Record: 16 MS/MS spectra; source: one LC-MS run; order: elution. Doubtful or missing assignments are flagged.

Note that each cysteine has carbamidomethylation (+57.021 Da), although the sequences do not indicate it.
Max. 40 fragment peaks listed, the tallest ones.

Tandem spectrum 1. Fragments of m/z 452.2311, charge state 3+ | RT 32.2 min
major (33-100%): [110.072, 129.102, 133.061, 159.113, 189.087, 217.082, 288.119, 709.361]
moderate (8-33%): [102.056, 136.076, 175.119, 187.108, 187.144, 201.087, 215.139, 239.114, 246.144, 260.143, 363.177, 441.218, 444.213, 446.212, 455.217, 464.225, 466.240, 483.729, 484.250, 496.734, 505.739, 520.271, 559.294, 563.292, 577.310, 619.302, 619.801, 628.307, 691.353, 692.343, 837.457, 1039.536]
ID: VSEAMKPQHTLN
Assignment confidence: 99%
Other contenders: none
Interpreted peaks: 102.056 [E immonium], 110.072 [H immonium], 133.061 [y1], 159.113 [a2], 187.108 [b2], 187.144 [internal-TL-CO], 189.087 [internal-SE-CO], 201.087 [internal-EA], 215.139 [internal-TL], 217.082 [internal-SE], 239.114 [internal-HT], 246.144 [y2], 260.143 [internal-MK], 288.119 [internal-SEA], 363.177 [internal-PQH], 464.225 [internal-PQHT], 466.240 [y4-H2O], 484.250 [y4], 520.271 [y9^2], 577.310 [internal-PQHTL], 619.302 [y11-H2O^2], 619.801 [y11-NH3^2], 628.307 [y11^2], 691.353 [y6-H2O], 709.361 [y6], 837.457 [y7], 1039.536 [y9]

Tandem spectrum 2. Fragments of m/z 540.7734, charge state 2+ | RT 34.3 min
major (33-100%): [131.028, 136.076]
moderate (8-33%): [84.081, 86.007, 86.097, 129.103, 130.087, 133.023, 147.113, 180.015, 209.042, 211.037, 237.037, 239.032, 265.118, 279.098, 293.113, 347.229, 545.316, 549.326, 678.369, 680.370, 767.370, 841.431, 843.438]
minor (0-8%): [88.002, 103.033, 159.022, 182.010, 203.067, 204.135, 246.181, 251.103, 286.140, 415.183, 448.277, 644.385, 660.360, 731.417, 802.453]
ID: YDASVAGNKR
Assignment confidence: 80%
Other contenders: none
Interpreted peaks: 84.081 [K-NH3 immonium], 136.076 [Y immonium], 251.103 [a2], 279.098 [b2], 545.316 [y5], 644.385 [y6], 731.417 [y7], 802.453 [y8]

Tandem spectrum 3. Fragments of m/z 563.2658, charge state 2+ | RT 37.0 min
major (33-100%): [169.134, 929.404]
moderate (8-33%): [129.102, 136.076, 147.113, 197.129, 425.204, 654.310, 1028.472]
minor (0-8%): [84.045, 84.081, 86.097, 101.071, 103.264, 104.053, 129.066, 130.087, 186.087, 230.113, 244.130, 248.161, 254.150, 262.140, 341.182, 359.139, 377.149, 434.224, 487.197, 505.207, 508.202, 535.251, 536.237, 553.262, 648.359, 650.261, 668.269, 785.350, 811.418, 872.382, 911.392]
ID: PVGSMTQYDK
Assignment confidence: 99%
Other contenders: none
Interpreted peaks: 84.045 [Q-NH3 immonium], 84.081 [K-NH3 immonium], 101.071 [Q immonium], 104.053 [M immonium], 129.102 [y1-H2O], 130.087 [y1-NH3], 136.076 [Y immonium], 147.113 [y1], 169.134 [a2], 197.129 [b2], 230.113 [internal-TQ], 244.130 [y2-H2O], 254.150 [b3], 262.140 [y2], 341.182 [b4], 377.149 [internal-GSMT], 425.204 [y3], 508.202 [internal-TQYD], 535.251 [y4-H2O], 536.237 [y4-NH3], 553.262 [y4], 654.310 [y5], 785.350 [y6], 872.382 [y7], 911.392 [y8-H2O], 929.404 [y8], 1028.472 [y9]

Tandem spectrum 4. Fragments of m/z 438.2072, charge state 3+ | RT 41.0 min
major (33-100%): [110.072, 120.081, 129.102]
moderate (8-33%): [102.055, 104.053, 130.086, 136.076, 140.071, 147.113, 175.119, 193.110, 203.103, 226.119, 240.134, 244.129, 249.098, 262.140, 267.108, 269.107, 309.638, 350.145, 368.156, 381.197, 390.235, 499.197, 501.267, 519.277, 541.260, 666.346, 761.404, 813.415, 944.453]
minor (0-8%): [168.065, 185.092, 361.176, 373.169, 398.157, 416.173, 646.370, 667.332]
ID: TEHMFFEKDK as its M+1 isotope
Assignment confidence: 99%
Other contenders: none
Interpreted peaks: 102.055 [E immonium], 104.053 [M immonium], 110.072 [H immonium], 120.081 [F immonium], 129.102 [y1-H2O], 130.086 [y1-NH3], 147.113 [y1], 203.103 [a2], 244.129 [y2-H2O], 249.098 [internal-EH-H2O], 262.140 [y2], 267.108 [internal-EH], 269.107 [internal-HM], 350.145 [b3-H2O], 361.176 [y8^3], 368.156 [b3], 373.169 [internal-EKD], 390.235 [y3], 416.173 [internal-HMF], 499.197 [b4], 501.267 [y4-H2O], 519.277 [y4], 541.260 [y8^2], 666.346 [y5], 813.415 [y6], 944.453 [y7]

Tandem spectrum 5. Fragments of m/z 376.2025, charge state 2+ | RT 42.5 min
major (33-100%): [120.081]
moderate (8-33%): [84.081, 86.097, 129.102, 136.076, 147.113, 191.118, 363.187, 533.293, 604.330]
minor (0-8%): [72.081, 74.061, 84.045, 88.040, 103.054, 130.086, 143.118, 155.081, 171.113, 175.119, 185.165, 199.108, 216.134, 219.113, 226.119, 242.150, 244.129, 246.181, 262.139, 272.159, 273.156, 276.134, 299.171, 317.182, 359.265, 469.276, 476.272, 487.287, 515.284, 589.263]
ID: FAGLTS[Formyl]K
Assignment confidence: 90%
Other contenders: none
Interpreted peaks: 74.061 [T immonium], 84.081 [K-NH3 immonium], 86.097 [L/I immonium], 120.081 [F immonium], 129.102 [y1-H2O], 130.086 [y1-NH3], 143.118 [internal-GL-CO], 147.113 [y1], 171.113 [internal-GL], 191.118 [a2], 219.113 [b2], 242.150 [internal-AGL], 244.129 [y2-H2O], 262.139 [y2], 272.159 [internal-GLT], 276.134 [b3], 363.187 [y3], 476.272 [y4], 515.284 [y5-H2O], 533.293 [y5], 604.330 [y6]

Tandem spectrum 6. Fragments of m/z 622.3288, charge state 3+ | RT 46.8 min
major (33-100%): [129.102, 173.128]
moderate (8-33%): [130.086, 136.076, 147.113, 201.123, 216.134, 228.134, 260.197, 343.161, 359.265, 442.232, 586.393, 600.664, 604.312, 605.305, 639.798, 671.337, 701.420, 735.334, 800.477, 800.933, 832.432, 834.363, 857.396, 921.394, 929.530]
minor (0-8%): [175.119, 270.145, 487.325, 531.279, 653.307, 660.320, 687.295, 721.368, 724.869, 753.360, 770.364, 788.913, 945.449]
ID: SLSKDEM[Oxidation]KEVDVQVLK as its M+1 isotope
Assignment confidence: 99%
Other contenders: none
Interpreted peaks: 129.102 [y1-H2O], 130.086 [y1-NH3], 147.113 [y1], 173.128 [a2], 201.123 [b2], 216.134 [internal-SK], 228.134 [internal-VQ], 260.197 [y2], 270.145 [b3-H2O], 343.161 [internal-DVQ], 359.265 [y3], 442.232 [internal-VDVQ], 487.325 [y4], 531.279 [b5], 586.393 [y5], 600.664 [precursor-CH4SO^3], 639.798 [b11^2], 660.320 [b6], 701.420 [y6], 724.869 [y12^2], 753.360 [b13^2], 788.913 [y13^2], 832.432 [y14^2], 929.530 [y8]

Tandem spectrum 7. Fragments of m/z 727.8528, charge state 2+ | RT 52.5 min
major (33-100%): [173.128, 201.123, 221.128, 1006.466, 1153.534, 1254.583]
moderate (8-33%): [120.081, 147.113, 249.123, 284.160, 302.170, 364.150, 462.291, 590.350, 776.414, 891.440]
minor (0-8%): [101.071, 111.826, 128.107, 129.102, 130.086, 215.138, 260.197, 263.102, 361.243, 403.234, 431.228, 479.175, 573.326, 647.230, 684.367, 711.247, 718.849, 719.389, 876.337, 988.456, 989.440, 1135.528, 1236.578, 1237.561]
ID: SITFDDGEQTTIK
Assignment confidence: 99%
Other contenders: none
Interpreted peaks: 101.071 [Q immonium], 120.081 [F immonium], 129.102 [y1-H2O], 130.086 [y1-NH3], 147.113 [y1], 173.128 [a2], 201.123 [b2], 215.138 [internal-IT], 221.128 [internal-TF-CO], 249.123 [internal-TF], 260.197 [y2], 263.102 [internal-FD], 284.160 [b3-H2O], 302.170 [b3], 361.243 [y3], 364.150 [internal-TFD], 431.228 [b4-H2O], 462.291 [y4], 479.175 [internal-TFDD], 573.326 [y5-NH3], 590.350 [y5], 718.849 [precursor-H2O^2], 719.389 [y6], 776.414 [y7], 891.440 [y8], 988.456 [y9-H2O], 989.440 [y9-NH3], 1006.466 [y9], 1135.528 [y10-H2O], 1153.534 [y10], 1236.578 [y11-H2O], 1237.561 [y11-NH3], 1254.583 [y11]

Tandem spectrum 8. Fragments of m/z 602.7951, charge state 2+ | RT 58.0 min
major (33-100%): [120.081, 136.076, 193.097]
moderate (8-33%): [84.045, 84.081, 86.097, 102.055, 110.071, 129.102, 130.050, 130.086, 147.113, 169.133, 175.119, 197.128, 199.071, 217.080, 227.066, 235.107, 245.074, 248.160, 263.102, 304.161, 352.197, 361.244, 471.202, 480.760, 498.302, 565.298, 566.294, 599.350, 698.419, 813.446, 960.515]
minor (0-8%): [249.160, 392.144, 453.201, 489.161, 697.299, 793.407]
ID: [Formyl]-SEFDVTHLTK
Assignment confidence: 45%
Other contenders: S[Formyl]EFDVTHLTK [40%]
Too few site-determining ions to place the modification firmly.
Interpreted peaks for the first candidate: 84.045 [E-H2O immonium], 84.081 [K-NH3 immonium], 86.097 [L/I immonium], 102.055 [E immonium], 110.071 [H immonium], 120.081 [F immonium], 129.102 [y1-H2O], 130.086 [y1-NH3], 147.113 [y1], 217.080 [a2], 227.066 [b2-H2O], 235.107 [internal-FD-CO], 245.074 [b2], 248.160 [y2], 263.102 [internal-FD], 352.197 [internal-THL], 361.244 [y3], 392.144 [b3], 480.760 [y8^2], 489.161 [b4-H2O], 498.302 [y4], 599.350 [y5], 698.419 [y6], 813.446 [y7], 960.515 [y8]

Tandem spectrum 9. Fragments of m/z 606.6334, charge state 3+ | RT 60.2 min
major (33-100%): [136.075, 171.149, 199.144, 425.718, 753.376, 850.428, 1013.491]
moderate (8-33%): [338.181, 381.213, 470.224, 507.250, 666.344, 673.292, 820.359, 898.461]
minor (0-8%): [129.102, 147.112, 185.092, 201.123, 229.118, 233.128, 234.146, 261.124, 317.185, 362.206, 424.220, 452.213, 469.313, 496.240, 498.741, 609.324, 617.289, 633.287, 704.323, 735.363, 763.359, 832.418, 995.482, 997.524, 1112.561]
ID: KGALVQEGDVFGYDYR as its M+1 isotope
Assignment confidence: 70%
Other contenders: none
Interpreted peaks: 136.075 [Y immonium], 338.181 [y2], 469.313 [b5], 673.292 [y5], 820.359 [y6], 898.461 [b9], 997.524 [b10]

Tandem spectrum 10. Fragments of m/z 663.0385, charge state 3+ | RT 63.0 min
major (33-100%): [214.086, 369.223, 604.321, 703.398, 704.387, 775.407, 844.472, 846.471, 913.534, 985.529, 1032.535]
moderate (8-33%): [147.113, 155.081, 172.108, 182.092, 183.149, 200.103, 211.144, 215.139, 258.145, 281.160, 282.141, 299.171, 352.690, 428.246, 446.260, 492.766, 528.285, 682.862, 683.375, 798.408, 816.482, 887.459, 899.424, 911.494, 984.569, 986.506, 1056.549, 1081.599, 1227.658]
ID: QAVPLLHNEAPIVGTGLEK as its M+1 isotope
Assignment confidence: 99%
Other contenders: none
Interpreted peaks: 147.113 [y1], 172.108 [a2], 182.092 [b2-H2O], 183.149 [internal-PL-CO], 200.103 [b2], 211.144 [internal-PL], 258.145 [y2-H2O], 281.160 [b3-H2O], 282.141 [b3-NH3], 299.171 [b3], 428.246 [y4-H2O], 446.260 [y4], 492.766 [b9-H2O^2], 528.285 [b10-H2O^2], 682.862 [y13^2], 683.375 [b13-NH3^2], 703.398 [y7], 816.482 [y8], 844.472 [y16^2], 911.494 [b18-H2O^2], 913.534 [y9], 984.569 [y10], 1056.549 [b10-NH3], 1227.658 [y12]

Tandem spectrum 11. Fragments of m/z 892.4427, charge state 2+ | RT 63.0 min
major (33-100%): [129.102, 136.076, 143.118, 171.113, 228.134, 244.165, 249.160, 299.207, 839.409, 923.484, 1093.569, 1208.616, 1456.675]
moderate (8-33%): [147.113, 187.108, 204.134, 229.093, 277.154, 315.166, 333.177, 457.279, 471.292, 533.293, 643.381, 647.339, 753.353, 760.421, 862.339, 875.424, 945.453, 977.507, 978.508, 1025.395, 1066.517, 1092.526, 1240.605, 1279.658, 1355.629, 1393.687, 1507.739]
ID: YINNAN[Deamidated]GIYLNSIEGK
Assignment confidence: 95%
Other contenders: none
Interpreted peaks: 129.102 [y1-H2O], 136.076 [Y immonium], 143.118 [internal-GI-CO], 147.113 [y1], 171.113 [internal-GI], 187.108 [y2-NH3], 204.134 [y2], 228.134 [internal-IN], 229.093 [internal-NN], 249.160 [a2], 277.154 [b2], 315.166 [y3-H2O], 333.177 [y3], 533.293 [y5], 647.339 [y6], 760.421 [y7], 923.484 [y8], 1208.616 [y11], 1279.658 [y12], 1393.687 [y13], 1507.739 [y14]

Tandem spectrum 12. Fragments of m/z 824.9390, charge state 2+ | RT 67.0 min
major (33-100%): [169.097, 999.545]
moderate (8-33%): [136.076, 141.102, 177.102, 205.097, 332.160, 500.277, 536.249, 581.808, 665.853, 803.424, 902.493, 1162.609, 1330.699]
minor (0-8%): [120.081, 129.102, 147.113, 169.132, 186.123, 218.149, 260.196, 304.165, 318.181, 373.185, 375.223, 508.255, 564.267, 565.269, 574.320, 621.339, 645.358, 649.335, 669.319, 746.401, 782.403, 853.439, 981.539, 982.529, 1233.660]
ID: GFIPAYPVGTANEIAK as its M+1 isotope
Assignment confidence: 99%
Other contenders: none
Interpreted peaks: 120.081 [F immonium], 129.102 [y1-H2O], 136.076 [Y immonium], 141.102 [internal-PA-CO], 147.113 [y1], 169.097 [internal-PA], 177.102 [a2], 205.097 [b2], 218.149 [y2], 318.181 [b3], 332.160 [internal-PAY], 500.277 [y10^2], 574.320 [y5], 581.808 [y11^2], 621.339 [a6], 645.358 [y6], 649.335 [b6], 665.853 [y13^2], 803.424 [y8], 981.539 [y10-H2O], 999.545 [y10], 1162.609 [y11], 1330.699 [y13]

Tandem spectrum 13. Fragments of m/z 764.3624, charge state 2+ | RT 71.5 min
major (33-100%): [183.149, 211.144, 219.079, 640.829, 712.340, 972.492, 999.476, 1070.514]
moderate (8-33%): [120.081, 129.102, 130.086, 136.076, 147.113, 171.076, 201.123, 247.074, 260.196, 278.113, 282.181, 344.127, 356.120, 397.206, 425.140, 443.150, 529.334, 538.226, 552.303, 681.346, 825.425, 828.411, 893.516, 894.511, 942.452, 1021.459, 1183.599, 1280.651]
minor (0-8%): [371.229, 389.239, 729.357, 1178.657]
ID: DMPLAGNFEYELK as its M+1 isotope
Assignment confidence: 99%
Other contenders: none
Interpreted peaks: 120.081 [F immonium], 129.102 [y1-H2O], 130.086 [y1-NH3], 136.076 [Y immonium], 147.113 [y1], 183.149 [internal-PL-CO], 211.144 [internal-PL], 219.079 [a2], 247.074 [b2], 260.196 [y2], 282.181 [internal-PLA], 344.127 [b3], 371.229 [y3-H2O], 389.239 [y3], 552.303 [y4], 640.829 [y11^2], 681.346 [y5], 828.411 [y6], 942.452 [y7], 999.476 [y8], 1070.514 [y9], 1183.599 [y10], 1280.651 [y11]

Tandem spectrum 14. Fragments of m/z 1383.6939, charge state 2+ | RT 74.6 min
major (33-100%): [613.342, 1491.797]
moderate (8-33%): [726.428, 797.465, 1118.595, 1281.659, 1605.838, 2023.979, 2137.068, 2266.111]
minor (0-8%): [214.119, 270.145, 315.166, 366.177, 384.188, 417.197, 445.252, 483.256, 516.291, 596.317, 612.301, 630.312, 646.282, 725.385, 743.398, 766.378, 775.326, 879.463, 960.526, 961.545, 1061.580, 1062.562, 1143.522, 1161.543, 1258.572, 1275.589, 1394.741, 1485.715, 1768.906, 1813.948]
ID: NVTSVEIN[Ammonia-loss]GTYNPIYGTYAIPAGNVR
Assignment confidence: 70%
Other contenders: none
Interpreted peaks: 214.119 [b2], 315.166 [b3], 384.188 [b4-H2O], 417.197 [internal-TSVE], 445.252 [y4], 483.256 [b5-H2O], 516.291 [y5], 596.317 [y6-NH3], 612.301 [b6-H2O], 613.342 [y6], 630.312 [b6], 725.385 [b7-H2O], 726.428 [y7], 743.398 [b7], 797.465 [y8], 960.526 [y9], 1061.580 [y10], 1118.595 [y11], 1143.522 [b11-H2O], 1161.543 [b11], 1258.572 [b12-NH3], 1275.589 [b12], 1281.659 [y12], 1394.741 [y13], 1485.715 [b14], 1491.797 [y14], 1605.838 [y15], 1768.906 [y16], 2023.979 [y19], 2137.068 [y20], 2266.111 [y21]

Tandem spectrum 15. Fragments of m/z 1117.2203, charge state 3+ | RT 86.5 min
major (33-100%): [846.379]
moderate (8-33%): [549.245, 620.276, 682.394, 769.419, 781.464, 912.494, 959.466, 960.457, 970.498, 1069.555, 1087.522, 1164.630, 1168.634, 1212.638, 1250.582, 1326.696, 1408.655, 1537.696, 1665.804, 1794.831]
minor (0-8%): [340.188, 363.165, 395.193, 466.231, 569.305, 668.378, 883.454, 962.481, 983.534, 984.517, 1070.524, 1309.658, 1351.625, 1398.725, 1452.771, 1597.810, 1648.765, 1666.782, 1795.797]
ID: LPNPFLVMATQNP[Oxidation]IEQEGTYQLPEAQMDR as its M+3 isotope
Assignment confidence: 90%
Other contenders: none
Interpreted peaks: 340.188 [internal-LPE], 549.245 [y4], 569.305 [b5], 620.276 [y5], 668.378 [internal-PNPFLV], 682.394 [b6], 781.464 [b7], 846.379 [y7], 912.494 [b8], 959.466 [y8], 983.534 [b9], 1087.522 [y9], 1212.638 [b11], 1250.582 [y10], 1309.658 [b12-NH3], 1326.696 [b12], 1351.625 [y11], 1408.655 [y12], 1537.696 [y13], 1794.831 [y15]

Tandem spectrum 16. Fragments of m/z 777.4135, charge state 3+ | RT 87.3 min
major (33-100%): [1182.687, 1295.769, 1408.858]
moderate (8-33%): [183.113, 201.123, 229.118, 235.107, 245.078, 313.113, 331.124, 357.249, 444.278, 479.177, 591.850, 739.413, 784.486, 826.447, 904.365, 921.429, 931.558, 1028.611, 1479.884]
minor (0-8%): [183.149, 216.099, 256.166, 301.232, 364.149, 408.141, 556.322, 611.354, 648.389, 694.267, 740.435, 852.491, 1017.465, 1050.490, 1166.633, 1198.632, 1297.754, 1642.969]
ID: LDSGADEYALLAT[Dehydrated]PFVQISPIK
Assignment confidence: 90%
Other contenders: none
Interpreted peaks: 201.123 [a2], 216.099 [internal-SGA], 229.118 [b2], 235.107 [internal-YA], 245.078 [internal-DE], 331.124 [internal-DSGA], 357.249 [y3], 364.149 [internal-EYA], 408.141 [internal-DEY], 444.278 [y4], 479.177 [internal-ADEY], 556.322 [y10^2], 591.850 [y11^2], 648.389 [y12^2], 784.486 [y7], 904.365 [b9-H2O], 931.558 [y8], 1017.465 [b10-H2O], 1028.611 [y9], 1182.687 [y11], 1295.769 [y12], 1408.858 [y13], 1479.884 [y14], 1642.969 [y15]

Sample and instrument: In terms of species, the sample is from Segatella baroniae B14. Recorded for this sample: strain: B14; material: cells; medium: M2-B. Digestion was done with trypsin. Fragment spectra were generated by HCD and measured on Q Exactive HF.